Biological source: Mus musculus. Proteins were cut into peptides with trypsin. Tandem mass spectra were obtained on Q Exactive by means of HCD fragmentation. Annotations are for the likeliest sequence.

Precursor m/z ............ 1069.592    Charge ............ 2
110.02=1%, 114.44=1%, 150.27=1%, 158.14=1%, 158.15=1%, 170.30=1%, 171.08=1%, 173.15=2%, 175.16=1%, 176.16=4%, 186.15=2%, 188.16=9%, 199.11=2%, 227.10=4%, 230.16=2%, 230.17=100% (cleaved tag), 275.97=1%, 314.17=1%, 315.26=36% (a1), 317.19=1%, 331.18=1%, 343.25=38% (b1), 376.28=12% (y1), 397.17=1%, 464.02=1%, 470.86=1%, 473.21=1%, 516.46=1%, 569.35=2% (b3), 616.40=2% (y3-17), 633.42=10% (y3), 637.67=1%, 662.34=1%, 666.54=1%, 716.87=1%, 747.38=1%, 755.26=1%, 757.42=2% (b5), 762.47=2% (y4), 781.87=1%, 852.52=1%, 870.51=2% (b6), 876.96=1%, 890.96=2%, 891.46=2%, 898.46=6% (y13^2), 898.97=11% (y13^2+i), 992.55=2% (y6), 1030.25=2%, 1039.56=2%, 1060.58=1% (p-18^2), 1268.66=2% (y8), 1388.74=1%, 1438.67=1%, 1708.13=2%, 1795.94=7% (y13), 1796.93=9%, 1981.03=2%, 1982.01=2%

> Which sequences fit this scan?
[TMT6plex]-LPETSLFETEETRK[TMT6plex]
Probability correct: 0.99